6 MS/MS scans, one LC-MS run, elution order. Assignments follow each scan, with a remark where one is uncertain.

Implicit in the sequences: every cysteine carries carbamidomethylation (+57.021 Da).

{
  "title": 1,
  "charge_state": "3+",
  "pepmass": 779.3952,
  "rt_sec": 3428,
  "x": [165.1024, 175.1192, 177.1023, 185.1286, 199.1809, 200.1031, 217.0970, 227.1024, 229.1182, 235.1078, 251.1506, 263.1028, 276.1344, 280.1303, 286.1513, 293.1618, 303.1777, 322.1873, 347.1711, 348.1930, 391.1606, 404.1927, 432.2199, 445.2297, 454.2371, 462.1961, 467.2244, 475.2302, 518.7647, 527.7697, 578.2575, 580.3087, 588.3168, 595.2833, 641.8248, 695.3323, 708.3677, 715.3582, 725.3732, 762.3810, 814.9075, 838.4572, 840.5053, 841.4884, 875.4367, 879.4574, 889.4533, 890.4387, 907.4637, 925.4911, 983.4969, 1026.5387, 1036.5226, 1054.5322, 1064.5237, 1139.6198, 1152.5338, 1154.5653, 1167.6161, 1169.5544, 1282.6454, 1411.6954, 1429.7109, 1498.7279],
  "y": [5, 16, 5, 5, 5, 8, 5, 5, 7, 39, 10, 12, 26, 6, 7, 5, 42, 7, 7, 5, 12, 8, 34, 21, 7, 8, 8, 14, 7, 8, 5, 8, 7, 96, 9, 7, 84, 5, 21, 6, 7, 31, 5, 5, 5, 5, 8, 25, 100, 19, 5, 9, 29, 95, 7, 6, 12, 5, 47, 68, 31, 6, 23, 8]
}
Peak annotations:
- 175.1192: y1 +R
- 303.1777: y2 +Q
- 432.2199: y3 +E
- 595.2833: y4 +Y
- 708.3677: y5 +L
- 907.4637: y7 +QA
- 454.2371: y7++
- 1169.5544: y9 +N[Deamidated]F
- 1411.6954: y11 +EI
- 1498.7279: y12 +S
- 276.1344: b3 +AGF
- 404.1927: b4 +Q
- 475.2302: b5 +A
- 588.3168: b6 +I
- 725.3732: b7 +H
- 838.4572: b8 +L
- 925.4911: b9 +S
- 1054.5322: b10 +E
- 527.7697: b10++
- 1167.6161: b11 +I
- 1282.6454: b12 +N[Deamidated]
- 641.8248: b12++
- 1429.7109: b13 +F
- 715.3582: b13++
- 814.9075: b15++ +QA
- 286.1513: y2-NH3
- 578.2575: y4-NH3
- 762.3810: y6-NH3
- 889.4533: y7-H2O
- 890.4387: y7-NH3
- 445.2297: y7-H2O++
- 1152.5338: y9-NH3
- 1036.5226: b10-H2O
- 518.7647: b10-H2O++
- 1026.5387: a10
- 1139.6198: a11
- 185.1286: int AI
- 200.1031: int QA
- 229.1182: int IN[Deamidated]
- 235.1078: int N[Deamidated]F-CO
- 251.1506: int IH
- 263.1028: int N[Deamidated]F
- 322.1873: int AIH
- 347.1711: int FQA
- 348.1930: int ALY
- 391.1606: int N[Deamidated]FQ
- 462.1961: int N[Deamidated]FQA
- 467.2244: int HLSE
Top candidate: AGFQAIHLSEIN[Deamidated]FQALYEQR - 0.45

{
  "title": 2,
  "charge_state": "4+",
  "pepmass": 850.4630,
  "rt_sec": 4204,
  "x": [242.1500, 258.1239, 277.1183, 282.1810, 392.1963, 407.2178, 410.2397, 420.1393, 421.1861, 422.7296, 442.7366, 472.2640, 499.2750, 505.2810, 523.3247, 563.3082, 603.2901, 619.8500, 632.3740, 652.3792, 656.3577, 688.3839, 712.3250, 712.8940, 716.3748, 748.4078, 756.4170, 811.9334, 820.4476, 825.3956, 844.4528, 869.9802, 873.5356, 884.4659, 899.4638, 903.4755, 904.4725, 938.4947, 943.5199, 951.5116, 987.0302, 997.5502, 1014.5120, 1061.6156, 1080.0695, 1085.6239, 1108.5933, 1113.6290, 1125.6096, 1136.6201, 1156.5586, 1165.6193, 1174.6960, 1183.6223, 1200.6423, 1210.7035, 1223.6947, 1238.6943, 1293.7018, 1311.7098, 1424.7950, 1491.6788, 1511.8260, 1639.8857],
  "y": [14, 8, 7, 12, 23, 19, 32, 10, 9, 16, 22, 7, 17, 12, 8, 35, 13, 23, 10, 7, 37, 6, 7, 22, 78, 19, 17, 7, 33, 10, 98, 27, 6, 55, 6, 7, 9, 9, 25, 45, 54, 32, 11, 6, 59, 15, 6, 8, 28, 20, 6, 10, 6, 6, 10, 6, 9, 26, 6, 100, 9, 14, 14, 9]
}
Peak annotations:
- 392.1963: y4
- 505.2810: y5 +I
- 873.5356: y8 +RVI
- 1085.6239: y10 +PD
- 1311.7098: y12 +PE
- 656.3577: y12++
- 1511.8260: y14 +SI
- 756.4170: y14++
- 1639.8857: y15 +Q
- 820.4476: y15++
- 869.9802: y16++ +V
- 951.5116: y17++ +Y
- 1080.0695: y19++ +WA
- 1136.6201: y20++ +L
- 1200.6423: y21++ +Q
- 603.2901: b5
- 716.3748: b6 +L
- 407.2178: b7++ +P
- 884.4659: b8 +A
- 442.7366: b8++
- 997.5502: b9 +L
- 499.2750: b9++
- 1125.6096: b10 +Q
- 563.3082: b10++
- 1238.6943: b11 +L
- 619.8500: b11++
- 712.8940: b12++ +W
- 748.4078: b13++ +A
- 1293.7018: y12-H2O
- 811.9334: y15-NH3++
- 652.3792: b6-CH4SO
- 1061.6156: b10-CH4SO
- 1174.6960: b11-CH4SO
- 688.3839: a6
- 1210.7035: a11
- 242.1500: int LQ
- 258.1239: int WA
- 282.1810: int LPA
- 410.2397: int PALQ
- 421.1861: int WAY
- 523.3247: int PALQL
Top candidate: M[Oxidation]REGLLPALQLWAYVQSIPEPDRVIIGMGK with an M+2 precursor - 0.99
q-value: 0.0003; Species: Cupriavidus necator

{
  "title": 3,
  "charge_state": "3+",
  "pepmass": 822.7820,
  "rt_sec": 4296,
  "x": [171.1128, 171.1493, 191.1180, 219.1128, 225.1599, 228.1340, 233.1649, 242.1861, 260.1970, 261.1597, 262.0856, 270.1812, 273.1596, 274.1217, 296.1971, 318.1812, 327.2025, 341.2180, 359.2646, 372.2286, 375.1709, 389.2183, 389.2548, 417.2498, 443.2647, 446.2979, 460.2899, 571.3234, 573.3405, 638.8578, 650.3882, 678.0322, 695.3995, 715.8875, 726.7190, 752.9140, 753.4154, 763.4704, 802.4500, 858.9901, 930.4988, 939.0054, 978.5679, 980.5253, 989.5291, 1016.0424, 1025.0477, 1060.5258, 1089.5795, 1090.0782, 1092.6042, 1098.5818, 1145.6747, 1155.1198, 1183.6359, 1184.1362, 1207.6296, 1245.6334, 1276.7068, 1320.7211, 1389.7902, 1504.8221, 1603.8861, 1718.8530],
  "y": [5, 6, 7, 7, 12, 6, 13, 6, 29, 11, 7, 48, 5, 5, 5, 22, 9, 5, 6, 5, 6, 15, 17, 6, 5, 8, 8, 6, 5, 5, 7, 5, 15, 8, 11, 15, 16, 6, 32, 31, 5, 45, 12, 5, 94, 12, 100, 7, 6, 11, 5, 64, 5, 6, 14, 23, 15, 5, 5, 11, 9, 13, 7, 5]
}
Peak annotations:
- 260.1970: y2 +LK
- 359.2646: y3 +V
- 446.2979: y4 +S
- 650.3882: y6 +GF
- 763.4704: y7 +I
- 1145.6747: y10 +RPE
- 573.3405: y10++
- 1276.7068: y11 +M
- 638.8578: y11++
- 1389.7902: y12 +L
- 695.3995: y12++
- 1504.8221: y13 +D
- 752.9140: y13++
- 1603.8861: y14 +V
- 802.4500: y14++
- 858.9901: y15++ +L
- 939.0054: y16++ +C
- 989.5291: y17++ +T
- 1025.0477: y18++ +A
- 1098.5818: y19++ +F
- 1155.1198: y20++ +L
- 1183.6359: y21++ +G
- 270.1812: b3 +VGL
- 417.2498: b4 +F
- 930.4988: y16-NH3++
- 980.5253: y17-H2O++
- 1016.0424: y18-H2O++
- 1089.5795: y19-H2O++
- 1090.0782: y19-NH3++
- 571.3234: b6-H2O
- 242.1861: a3
- 389.2548: a4
- 171.1128: int GL
- 191.1180: int FA-CO
- 219.1128: int FA
- 233.1649: int LF-CO
- 261.1597: int LF
- 262.0856: int TC
- 274.1217: int CL
- 318.1812: int GLF
- 375.1709: int TCL
- 389.2183: int GLFA
- 753.4154: y13++ 13C
- 1184.1362: y21++ 13C
Top candidate: VGLFATCLVDLMRPEIGFSVLK with an M+1 precursor - 0.99
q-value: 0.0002; Species: Cupriavidus necator

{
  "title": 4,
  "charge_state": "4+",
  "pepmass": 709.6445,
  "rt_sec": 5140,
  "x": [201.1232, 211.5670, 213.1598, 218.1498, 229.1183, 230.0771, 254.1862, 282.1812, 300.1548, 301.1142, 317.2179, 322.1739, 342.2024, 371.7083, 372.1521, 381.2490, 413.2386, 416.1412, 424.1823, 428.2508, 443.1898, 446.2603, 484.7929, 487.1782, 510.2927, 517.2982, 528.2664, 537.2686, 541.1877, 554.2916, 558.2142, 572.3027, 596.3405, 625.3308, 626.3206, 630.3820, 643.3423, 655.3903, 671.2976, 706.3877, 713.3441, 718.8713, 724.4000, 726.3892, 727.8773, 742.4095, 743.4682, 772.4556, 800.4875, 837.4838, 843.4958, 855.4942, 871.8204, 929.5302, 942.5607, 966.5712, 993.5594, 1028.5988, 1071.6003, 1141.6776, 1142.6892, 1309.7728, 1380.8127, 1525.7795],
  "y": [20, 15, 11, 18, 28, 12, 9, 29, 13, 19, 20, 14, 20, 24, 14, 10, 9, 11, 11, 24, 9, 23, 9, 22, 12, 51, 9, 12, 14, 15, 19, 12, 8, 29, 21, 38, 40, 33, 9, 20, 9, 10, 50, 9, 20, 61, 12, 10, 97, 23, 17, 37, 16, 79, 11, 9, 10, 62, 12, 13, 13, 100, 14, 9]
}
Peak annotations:
- 218.1498: y2 +AK
- 317.2179: y3 +V
- 446.2603: y4 +E
- 517.2982: y5 +A
- 630.3820: y6 +L
- 743.4682: y7 +L
- 800.4875: y8 +G
- 929.5302: y9 +E
- 1028.5988: y10 +V
- 1141.6776: y11 +I
- 1309.7728: y13 +PA
- 655.3903: y13++
- 1380.8127: y14 +A
- 572.3027: b6
- 643.3423: b7 +A
- 742.4095: b8 +V
- 855.4942: b9 +L
- 1525.7795: b16
- 201.1232: y2-NH3
- 428.2508: y4-H2O
- 554.2916: b6-H2O
- 625.3308: b7-H2O
- 626.3206: b7-NH3
- 724.4000: b8-H2O
- 837.4838: b9-H2O
- 213.1598: int VL
- 229.1183: int ID
- 230.0771: int DN
- 282.1812: int PAI
- 300.1548: int IDA
- 301.1142: int ADN
- 342.2024: int LID
- 372.1521: int ADNA
- 381.2490: int PAIV
- 413.2386: int LIDA
- 416.1412: int DADN
- 510.2927: int PAIVE
- 1142.6892: y11 13C
Top candidate: QGTATLAVLIDADNAAPAIVEGLLAEVAK with an M+1 precursor - 0.99
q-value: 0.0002; Species: Cupriavidus necator

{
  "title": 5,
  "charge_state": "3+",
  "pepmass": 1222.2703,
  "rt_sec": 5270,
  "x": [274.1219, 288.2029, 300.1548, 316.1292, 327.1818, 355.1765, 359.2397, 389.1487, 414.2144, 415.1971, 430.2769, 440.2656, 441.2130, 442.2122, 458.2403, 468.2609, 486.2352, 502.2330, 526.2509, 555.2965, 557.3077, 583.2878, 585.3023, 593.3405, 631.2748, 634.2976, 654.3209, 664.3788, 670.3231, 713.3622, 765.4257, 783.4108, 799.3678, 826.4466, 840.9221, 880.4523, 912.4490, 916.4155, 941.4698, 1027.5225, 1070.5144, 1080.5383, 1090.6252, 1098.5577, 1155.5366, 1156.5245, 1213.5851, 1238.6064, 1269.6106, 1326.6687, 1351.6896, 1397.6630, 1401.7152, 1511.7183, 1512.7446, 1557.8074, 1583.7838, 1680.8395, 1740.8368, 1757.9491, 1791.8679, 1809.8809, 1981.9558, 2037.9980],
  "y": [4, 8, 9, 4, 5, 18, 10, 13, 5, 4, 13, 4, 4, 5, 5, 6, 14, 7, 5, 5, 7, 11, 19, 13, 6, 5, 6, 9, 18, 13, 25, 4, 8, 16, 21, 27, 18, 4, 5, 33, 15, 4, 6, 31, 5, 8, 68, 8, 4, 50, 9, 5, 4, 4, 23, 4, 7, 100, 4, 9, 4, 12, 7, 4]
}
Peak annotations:
- 288.2029: y2 +LR
- 359.2397: y3 +A
- 430.2769: y4 +A
- 593.3405: y5 +Y
- 664.3788: y6 +A
- 765.4257: y7 +T
- 880.4523: y8 +D
- 1027.5225: y9 +F
- 1098.5577: y10 +A
- 1213.5851: y11 +D
- 1326.6687: y12 +L
- 1512.7446: y13 +W
- 1583.7838: y14 +A
- 1680.8395: y15 +P
- 840.9221: y15++
- 1809.8809: y16 +E
- 2037.9980: y18 +DL
- 300.1548: b3 +GIE
- 486.2352: b4 +W
- 585.3023: b5 +V
- 713.3622: b6 +Q
- 826.4466: b7 +I
- 941.4698: b8 +D
- 1070.5144: b9 +E
- 1238.6064: b11 +PA
- 1351.6896: b12 +L
- 1511.7183: b13 +C
- 1981.9558: b17
- 1080.5383: y10-H2O
- 1791.8679: y16-H2O
- 458.2403: a4
- 557.3077: a5
- 274.1219: int LC
- 316.1292: int EW
- 355.1765: int PAW
- 389.1487: int CLD
- 414.2144: int WVQ
- 415.1971: int EWV
- 442.2122: int PALC
- 468.2609: int PAWL
- 502.2330: int LCLD
- 555.2965: int PALCL
- 583.2878: int PAWLD
- 654.3209: int PAWLDA
- 670.3231: int PALCLD
Top candidate: GIEWVQIDEPALCLDLEPAWLDAFDTAYAALR with an M+3 precursor - 0.99
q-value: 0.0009; Species: Cupriavidus necator

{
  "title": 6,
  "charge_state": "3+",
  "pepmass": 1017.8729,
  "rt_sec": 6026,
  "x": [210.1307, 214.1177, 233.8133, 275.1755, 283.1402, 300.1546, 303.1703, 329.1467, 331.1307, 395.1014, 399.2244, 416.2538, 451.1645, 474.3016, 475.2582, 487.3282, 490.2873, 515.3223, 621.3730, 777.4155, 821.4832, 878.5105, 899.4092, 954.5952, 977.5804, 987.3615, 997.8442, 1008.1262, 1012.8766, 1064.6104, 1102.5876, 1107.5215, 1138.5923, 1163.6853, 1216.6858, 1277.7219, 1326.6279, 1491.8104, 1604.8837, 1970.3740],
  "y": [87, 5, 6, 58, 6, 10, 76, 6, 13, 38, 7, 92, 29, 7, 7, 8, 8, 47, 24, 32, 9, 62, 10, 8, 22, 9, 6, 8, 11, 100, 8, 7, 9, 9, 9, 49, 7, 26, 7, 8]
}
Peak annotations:
- 474.3016: y4
- 621.3730: y5 +F
- 821.4832: y7 +SI
- 878.5105: y8 +G
- 977.5804: y9 +V
- 1064.6104: y10 +S
- 1163.6853: y11 +V
- 1277.7219: y12 +N
- 1491.8104: y14 +DV
- 1604.8837: y15 +I
- 303.1703: b2 +[Delta:H(2)C(2)]-YL
- 416.2538: b3 +L
- 515.3223: b4 +V
- 777.4155: b6 +FD
- 1102.5876: b9 +PLD
- 275.1755: a2
- 487.3282: a4
- 214.1177: int VN
- 329.1467: int DVN
- 475.2582: int LVFD
Top candidate: [Delta:H(2)C(2)]-YLLVFDPLDGSSNIDVNVSVGSIFSVLR - 0.90
Error: +0.1 ppm; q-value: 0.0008

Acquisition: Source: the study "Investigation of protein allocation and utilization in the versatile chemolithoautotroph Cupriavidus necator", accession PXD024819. The origin of the sample is Cupriavidus necator H16. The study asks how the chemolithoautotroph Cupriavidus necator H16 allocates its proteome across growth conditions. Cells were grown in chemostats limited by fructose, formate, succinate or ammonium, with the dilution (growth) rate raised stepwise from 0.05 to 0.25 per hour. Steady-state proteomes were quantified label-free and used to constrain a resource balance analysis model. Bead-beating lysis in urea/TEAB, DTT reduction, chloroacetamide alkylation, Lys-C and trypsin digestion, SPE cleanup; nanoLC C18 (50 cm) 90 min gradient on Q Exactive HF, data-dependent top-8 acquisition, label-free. Sample details: strain: H16 (DSM 428); genome: GCA_000009285.2; material: whole cells; setting: chemostat steady state; medium: minimal medium, ammonium limitation (fructose carbon source); dilution rate: 0.25 per hour. Digestion: trypsin. Precursors were fragmented using HCD; instrument: Q Exactive HF.